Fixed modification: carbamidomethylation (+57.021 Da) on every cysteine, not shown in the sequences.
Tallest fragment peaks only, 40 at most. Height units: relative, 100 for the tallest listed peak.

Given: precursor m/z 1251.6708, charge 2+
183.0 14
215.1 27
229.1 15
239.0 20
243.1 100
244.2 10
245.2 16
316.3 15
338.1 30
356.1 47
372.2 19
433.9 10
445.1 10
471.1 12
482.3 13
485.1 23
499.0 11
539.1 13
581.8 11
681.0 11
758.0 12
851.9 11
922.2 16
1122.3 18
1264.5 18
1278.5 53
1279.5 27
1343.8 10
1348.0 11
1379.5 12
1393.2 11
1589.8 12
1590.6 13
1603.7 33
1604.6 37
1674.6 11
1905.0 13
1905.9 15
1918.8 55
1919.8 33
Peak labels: 215.1 = a_2; 243.1 = b_2; 338.1 = b_3-H2O; 356.1 = b_3; 485.1 = b_4; 681.0 = b_6; 922.2 = y_8; 1122.3 = y_10; 1278.5 = y_12; 1279.5 = y_12 M+1; 1603.7 = y_15; 1604.6 = y_15 M+1; 1674.6 = y_16; 1918.8 = y_18; 1919.8 = y_18 M+1
ID: EIIEVPFAPLDGVTVASE[Methyl]VEAFR
Assignment confidence: low, 40%
Alternative assignments: EIIEVPFAPLDGVTVASEVE[Methyl]AFR (low, 40%)
From protein: Putative major head protein (ORF122, F1D1E5)
Location: 77-99
Precursor neutral mass: 2501.327 Da

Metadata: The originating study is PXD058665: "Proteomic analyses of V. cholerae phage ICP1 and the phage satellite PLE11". Species listed for the study: Vibrio cholerae O1 biovar El Tor str. N16961 and Vibrio phage ICP1_2006_E. Experimental condition: strain: ICP1_2006_Dha_E deltaCRISPR deltacas2-3; material: purified ICP1 virions; genotype: PLE-negative host; treatment: infection with ICP1_2006_Dha_E deltaCRISPR deltacas2-3 at MOI 2.5. Cleaved with trypsin. The mass spectrometer used was Orbitrap Fusion Lumos, with HCD as the fragmentation method. Fragment tolerance: 0.5 m/z.